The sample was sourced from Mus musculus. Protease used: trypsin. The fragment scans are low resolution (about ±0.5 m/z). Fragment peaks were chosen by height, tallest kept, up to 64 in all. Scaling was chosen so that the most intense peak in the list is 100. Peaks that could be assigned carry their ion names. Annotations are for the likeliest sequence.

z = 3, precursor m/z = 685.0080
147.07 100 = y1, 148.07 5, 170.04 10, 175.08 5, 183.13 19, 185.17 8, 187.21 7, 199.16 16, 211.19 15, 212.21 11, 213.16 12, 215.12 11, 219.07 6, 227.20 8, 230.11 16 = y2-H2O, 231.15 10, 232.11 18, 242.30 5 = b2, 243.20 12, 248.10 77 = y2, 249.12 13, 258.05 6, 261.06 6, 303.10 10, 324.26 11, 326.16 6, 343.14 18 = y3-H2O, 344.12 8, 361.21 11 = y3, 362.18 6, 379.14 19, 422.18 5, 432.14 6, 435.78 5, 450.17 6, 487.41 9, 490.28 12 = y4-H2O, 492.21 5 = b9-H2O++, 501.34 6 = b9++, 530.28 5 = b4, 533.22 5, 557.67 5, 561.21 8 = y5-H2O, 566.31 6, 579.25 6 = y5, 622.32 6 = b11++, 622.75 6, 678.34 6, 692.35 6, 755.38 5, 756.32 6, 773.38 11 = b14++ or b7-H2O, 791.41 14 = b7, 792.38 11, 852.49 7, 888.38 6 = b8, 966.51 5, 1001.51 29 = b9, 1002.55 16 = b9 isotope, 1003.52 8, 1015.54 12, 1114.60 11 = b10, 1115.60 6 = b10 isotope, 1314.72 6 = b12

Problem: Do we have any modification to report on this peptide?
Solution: Yes: carbamidomethylation on C4 and carbamidomethylation on C13.

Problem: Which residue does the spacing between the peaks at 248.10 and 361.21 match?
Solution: For a gap of 113.11, the match is leucine or isoleucine (L/I), with residue mass 113.08.

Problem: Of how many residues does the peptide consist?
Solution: Peptide length = 18 residues.

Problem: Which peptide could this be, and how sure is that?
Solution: LKQC[+57.0215]SSSPLLEAC[+57.0215]AFLTQ
Probability correct: 0.99

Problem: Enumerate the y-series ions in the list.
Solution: y1, y2, y3 and y5.